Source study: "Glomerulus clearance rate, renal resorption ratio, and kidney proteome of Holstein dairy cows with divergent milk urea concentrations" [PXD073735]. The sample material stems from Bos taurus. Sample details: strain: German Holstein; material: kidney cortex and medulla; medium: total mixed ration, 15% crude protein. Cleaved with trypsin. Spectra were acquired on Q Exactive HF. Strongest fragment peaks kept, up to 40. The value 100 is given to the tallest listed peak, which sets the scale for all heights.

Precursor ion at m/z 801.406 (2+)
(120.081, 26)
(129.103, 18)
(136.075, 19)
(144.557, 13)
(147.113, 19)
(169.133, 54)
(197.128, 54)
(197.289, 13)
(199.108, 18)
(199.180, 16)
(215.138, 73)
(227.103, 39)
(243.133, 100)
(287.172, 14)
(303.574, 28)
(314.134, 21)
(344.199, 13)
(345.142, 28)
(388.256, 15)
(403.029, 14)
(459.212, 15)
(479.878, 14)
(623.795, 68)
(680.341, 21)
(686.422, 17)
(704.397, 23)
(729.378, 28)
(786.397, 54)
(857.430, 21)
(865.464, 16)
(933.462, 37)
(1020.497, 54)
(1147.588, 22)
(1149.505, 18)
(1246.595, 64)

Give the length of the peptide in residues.
It contains 14 residues.

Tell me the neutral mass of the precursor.
1600.797 Da, where the mass equals 2 times (m/z − 1.00728).

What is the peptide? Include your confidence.
ELLPESFGPEDLQK, confident, 99%

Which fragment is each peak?
Imm-F at 120.081, y1-H2O at 129.103, y1 at 147.113, PE-CO internal at 199.108, a2 at 215.138, PE internal at 227.103, b2 at 243.133, PES internal at 314.134, y3 at 388.256, y11²⁺ at 623.795, y12²⁺ at 680.341, y6 at 729.378, y7 at 786.397, y8 at 933.462, y9 at 1020.497, y11 at 1246.595

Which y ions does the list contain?
y1, y3, y6, y7, y8, y9, y11 and y12.

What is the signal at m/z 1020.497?
m/z 1020.497 is y9: the last 9 residues (SFGPEDLQK), charge 1+.

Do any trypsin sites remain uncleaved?
There are none.